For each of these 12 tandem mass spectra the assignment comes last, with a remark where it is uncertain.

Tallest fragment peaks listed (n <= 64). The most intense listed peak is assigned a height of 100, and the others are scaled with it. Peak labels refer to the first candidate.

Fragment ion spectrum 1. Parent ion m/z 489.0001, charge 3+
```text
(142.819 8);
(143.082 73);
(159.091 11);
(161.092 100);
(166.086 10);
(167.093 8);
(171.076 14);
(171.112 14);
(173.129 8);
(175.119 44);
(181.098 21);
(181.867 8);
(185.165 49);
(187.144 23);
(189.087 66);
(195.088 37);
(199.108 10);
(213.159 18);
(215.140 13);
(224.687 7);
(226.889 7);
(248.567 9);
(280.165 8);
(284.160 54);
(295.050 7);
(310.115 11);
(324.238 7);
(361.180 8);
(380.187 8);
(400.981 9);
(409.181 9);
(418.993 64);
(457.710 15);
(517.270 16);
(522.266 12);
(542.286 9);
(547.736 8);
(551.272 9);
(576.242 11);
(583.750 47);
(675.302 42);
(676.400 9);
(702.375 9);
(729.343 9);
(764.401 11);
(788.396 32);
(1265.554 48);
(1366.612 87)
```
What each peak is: none made
Top candidate: no peptide assigned

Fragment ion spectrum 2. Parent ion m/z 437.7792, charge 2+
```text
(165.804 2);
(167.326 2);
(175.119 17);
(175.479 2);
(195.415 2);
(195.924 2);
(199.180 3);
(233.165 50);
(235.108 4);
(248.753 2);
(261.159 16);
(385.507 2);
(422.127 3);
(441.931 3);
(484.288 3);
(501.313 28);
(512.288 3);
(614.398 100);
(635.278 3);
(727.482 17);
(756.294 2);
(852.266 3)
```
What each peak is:
- 175.12: y1
- 233.17: a2
- 261.16: b2
- 484.29: y4-NH3
- 501.31: y4
- 614.40: y5
- 727.48: y6
Top candidate: FLLVNIR
Estimated confidence: favoured

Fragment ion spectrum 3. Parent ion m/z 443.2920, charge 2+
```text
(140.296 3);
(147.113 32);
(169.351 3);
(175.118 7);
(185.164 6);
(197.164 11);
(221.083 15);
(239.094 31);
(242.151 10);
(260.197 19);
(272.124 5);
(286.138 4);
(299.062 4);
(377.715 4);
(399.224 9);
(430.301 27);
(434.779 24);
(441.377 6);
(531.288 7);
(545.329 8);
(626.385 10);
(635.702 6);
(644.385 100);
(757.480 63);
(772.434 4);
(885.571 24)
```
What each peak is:
- 147.11: y1
- 260.20: y2
- 272.12: internal VDG
- 286.14: internal DGL
- 399.22: internal DGLL
- 430.30: y4
- 434.78: precursor-NH3²⁺
- 545.33: y5
- 626.39: b6
- 757.48: y7
- 885.57: precursor
Top candidate: KLVDGLLK
Estimated confidence: probable
PTMs: none | Matched intensity: 51% | Bond coverage: 5 of 7 | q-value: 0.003 | Taxon: Caenorhabditis elegans

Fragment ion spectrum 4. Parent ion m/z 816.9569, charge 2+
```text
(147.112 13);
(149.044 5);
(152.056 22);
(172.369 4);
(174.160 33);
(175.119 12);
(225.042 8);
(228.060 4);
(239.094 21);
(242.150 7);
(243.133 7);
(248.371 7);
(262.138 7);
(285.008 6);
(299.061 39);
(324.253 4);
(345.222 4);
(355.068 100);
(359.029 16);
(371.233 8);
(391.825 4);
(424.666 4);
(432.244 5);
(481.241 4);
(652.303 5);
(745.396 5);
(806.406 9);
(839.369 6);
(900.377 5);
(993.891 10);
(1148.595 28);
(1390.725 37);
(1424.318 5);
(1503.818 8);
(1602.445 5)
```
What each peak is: none made
Top candidate: unassigned

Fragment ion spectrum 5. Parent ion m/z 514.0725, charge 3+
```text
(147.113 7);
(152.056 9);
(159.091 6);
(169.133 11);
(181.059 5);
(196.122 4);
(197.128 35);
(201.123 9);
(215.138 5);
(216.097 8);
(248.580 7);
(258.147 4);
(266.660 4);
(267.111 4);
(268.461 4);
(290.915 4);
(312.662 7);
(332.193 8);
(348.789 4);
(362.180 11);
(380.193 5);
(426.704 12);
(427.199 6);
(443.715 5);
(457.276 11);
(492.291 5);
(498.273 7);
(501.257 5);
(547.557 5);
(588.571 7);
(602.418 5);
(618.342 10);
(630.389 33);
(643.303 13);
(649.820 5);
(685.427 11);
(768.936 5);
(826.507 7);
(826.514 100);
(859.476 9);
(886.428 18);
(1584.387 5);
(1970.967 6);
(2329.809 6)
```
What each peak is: none made
Top candidate: unidentified

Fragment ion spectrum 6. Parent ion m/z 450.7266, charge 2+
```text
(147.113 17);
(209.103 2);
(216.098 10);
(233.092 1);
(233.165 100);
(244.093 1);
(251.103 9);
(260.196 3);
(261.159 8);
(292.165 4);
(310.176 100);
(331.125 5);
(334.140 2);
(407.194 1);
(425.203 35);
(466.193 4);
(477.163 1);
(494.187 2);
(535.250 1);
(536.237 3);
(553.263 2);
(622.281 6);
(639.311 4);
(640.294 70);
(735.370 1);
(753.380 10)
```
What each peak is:
- 147.11: y1
- 233.17: a2
- 261.16: b2
- 494.19: internal SDYQ
- 535.25: y4-H2O
- 536.24: y4-NH3
- 553.26: y4
- 622.28: y5-H2O
- 640.29: y5
- 735.37: y6-H2O
- 753.38: y6
Top candidate: FLSDYQK
Estimated confidence: favoured

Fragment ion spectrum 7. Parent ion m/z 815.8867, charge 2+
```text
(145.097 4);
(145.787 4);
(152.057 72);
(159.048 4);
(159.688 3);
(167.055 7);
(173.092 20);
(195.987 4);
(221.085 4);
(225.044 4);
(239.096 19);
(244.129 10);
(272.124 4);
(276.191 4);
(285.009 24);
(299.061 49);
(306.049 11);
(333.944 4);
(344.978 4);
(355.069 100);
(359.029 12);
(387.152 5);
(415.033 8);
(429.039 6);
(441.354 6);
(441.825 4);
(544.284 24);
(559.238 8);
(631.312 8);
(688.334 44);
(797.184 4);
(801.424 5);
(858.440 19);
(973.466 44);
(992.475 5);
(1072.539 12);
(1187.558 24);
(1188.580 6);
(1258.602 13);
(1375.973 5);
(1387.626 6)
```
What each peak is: none made
Top candidate: unidentified

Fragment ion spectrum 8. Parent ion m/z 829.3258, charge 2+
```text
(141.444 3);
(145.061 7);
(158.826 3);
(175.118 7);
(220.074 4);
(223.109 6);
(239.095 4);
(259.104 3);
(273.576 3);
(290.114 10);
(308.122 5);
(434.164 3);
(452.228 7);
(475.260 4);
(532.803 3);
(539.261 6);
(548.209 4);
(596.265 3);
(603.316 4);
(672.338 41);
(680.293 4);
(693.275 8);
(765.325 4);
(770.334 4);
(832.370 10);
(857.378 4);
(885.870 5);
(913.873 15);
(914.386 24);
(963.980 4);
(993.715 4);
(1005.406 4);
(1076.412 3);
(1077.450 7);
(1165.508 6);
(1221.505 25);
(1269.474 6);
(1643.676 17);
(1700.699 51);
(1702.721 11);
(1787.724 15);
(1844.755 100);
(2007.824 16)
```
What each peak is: none made
Top candidate: no peptide assigned

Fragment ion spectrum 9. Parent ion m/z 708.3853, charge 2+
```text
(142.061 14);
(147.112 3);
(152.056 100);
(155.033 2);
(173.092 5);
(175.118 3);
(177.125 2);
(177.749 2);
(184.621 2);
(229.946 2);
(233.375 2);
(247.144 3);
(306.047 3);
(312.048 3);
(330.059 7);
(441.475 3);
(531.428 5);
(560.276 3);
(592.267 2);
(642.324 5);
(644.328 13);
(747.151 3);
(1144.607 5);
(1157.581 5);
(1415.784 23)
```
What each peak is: none made
Top candidate: unassigned

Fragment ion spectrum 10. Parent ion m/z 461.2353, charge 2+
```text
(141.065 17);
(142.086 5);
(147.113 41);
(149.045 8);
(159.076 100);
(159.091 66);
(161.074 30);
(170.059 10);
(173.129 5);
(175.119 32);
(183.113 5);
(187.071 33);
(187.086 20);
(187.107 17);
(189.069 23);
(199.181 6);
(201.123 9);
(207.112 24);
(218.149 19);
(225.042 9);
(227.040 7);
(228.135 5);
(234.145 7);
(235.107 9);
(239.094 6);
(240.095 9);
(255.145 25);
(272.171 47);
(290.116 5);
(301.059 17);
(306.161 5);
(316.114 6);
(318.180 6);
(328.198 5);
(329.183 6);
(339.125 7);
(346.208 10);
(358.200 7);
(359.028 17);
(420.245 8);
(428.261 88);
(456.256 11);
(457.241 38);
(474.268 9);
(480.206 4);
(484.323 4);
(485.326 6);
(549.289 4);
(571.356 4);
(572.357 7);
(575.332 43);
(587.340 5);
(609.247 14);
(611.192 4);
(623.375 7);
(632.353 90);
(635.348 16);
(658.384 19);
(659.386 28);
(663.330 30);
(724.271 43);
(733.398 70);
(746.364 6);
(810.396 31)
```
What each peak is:
- 161.07: a2
- 175.12: y1
- 189.07: b2
- 255.15: y2-NH3
- 272.17: y2
- 290.12: b3
- 358.20: y7-H2O²⁺
- 428.26: y4
- 575.33: y5
- 632.35: y6
- 733.40: y7
Top candidate: GMTGFGVPR
Estimated confidence: probable
PTMs: none | Matched intensity: 36% | Bond coverage: 6 of 8 | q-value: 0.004 | Taxon: Caenorhabditis elegans

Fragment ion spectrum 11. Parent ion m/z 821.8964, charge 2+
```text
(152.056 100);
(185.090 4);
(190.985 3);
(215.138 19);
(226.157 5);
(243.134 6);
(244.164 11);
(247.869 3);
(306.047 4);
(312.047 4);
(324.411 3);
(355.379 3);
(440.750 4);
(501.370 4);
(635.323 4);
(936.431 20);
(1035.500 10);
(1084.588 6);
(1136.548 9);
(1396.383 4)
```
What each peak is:
- 215.14: a2
- 243.13: b2
- 1035.50: y8
Top candidate: IEDLHSQLEKC(cam)DR
Estimated confidence: uncertain

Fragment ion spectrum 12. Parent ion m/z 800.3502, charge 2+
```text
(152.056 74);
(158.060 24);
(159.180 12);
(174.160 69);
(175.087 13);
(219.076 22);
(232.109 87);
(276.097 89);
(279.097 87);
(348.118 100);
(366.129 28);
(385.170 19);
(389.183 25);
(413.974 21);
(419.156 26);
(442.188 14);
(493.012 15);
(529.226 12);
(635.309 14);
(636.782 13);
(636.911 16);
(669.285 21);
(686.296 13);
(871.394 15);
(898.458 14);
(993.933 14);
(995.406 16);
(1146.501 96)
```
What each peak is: none made
Top candidate: unassigned

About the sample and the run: organism=Caenorhabditis elegans. Whole-worm lysate pulldown with biotinylated modified RNA baits; TCEP reduction, iodoacetamide alkylation, Lys-C/trypsin digestion, C18 desalting; nano RP-LC (50 cm EASY-Spray C18, 4 h gradient) on Q Exactive, DDA top-15 HCD; MaxQuant, iBAQ. The proteins were cleaved with trypsin. The mass spectrometer was Q Exactive. Fragment m/z values are singly charged equivalents where a charge could be assigned, and as recorded otherwise.